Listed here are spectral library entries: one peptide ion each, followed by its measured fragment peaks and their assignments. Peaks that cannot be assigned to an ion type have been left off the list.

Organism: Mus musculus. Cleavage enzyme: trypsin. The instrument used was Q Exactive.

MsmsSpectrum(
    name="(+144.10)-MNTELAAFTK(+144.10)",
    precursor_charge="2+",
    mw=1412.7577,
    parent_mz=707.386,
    peaks={120.081: (13, "imm F"), 145.108: (51, "cleaved tag"), 198.087: (6, "NT-H2O internal"), 216.098: (9, "NT internal"), 248.154: (15, "a1"), 276.149: (25, "b1"), 291.215: (100, "y1"), 390.192: (21, "b2"), 392.262: (79, "y2"), 463.244: (9, "a3"), 473.229: (32, "b3-H2O"), 491.241: (16, "b3"), 539.331: (53, "y3"), 592.287: (13, "a4"), 602.274: (12, "b4-H2O"), 610.368: (56, "y4"), 620.283: (70, "b4"), 681.406: (49, "y5"), 733.367: (36, "b5"), 794.490: (33, "y6"), 804.404: (31, "b6"), 875.441: (16, "b7"), 923.532: (15, "y7"), 1024.582: (13, "y8"), 1138.621: (16, "y9")}
)
Match confidence: near certain

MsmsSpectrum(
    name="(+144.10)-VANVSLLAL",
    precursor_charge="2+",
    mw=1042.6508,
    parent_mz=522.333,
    peaks={132.102: (30, "y1"), 145.108: (25, "cleaved tag"), 185.128: (9, "y2-H2O"), 203.139: (30, "y2"), 287.219: (9, "a2"), 315.214: (52, "b2"), 429.257: (45, "b3"), 500.332: (14, "a4"), 528.326: (60, "b4"), 597.348: (100, "b5-H2O"), 615.359: (72, "b5"), 700.448: (8, "a6"), 710.432: (71, "b6-H2O"), 728.443: (40, "b6")}
)
Match confidence: near certain

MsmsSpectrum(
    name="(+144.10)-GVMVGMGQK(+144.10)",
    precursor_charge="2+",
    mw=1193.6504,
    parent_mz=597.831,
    peaks={145.108: (68, "cleaved tag"), 174.135: (9, "a1"), 202.130: (35, "b1"), 273.204: (35, "a2"), 288.137: (5, "MVG internal"), 291.215: (100, "y1"), 301.199: (70, "b2"), 401.264: (5, "y2-H2O"), 402.247: (12, "y2-NH3"), 404.244: (26, "a3"), 419.273: (8, "y2"), 432.240: (62, "b3"), 476.295: (35, "y3"), 503.314: (9, "a4"), 531.308: (18, "b4"), 588.328: (20, "b5"), 607.335: (17, "y4"), 647.332: (6, "y5-NH3"), 664.357: (73, "y5"), 719.370: (6, "b6"), 763.426: (36, "y6"), 894.465: (25, "y7"), 993.535: (6, "y8")}
)
Match confidence: near certain

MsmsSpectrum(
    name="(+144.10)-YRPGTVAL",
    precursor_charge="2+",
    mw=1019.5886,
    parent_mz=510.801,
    peaks={132.102: (64, "y1"), 136.076: (14, "imm Y"), 145.108: (14, "cleaved tag"), 171.113: (6, "VA internal"), 203.139: (51, "y2"), 256.129: (6, "PGT internal"), 308.173: (7, "b1"), 351.196: (25, "b5-H2O 2+"), 360.202: (69, "b5 2+"), 400.730: (10, "b6-H2O 2+"), 409.736: (74, "b6 2+"), 445.254: (53, "b7 2+"), 447.248: (27, "b2-NH3"), 464.274: (27, "b2"), 557.329: (9, "y6"), 601.321: (11, "b4-NH3"), 618.352: (6, "b4"), 691.402: (27, "a5"), 701.386: (64, "b5-H2O"), 702.373: (34, "b5-NH3"), 713.431: (14, "y7"), 719.397: (49, "b5"), 790.470: (100, "a6"), 801.438: (8, "b6-NH3"), 818.466: (44, "b6"), 861.508: (39, "a7"), 889.503: (21, "b7")}
)
Match confidence: near certain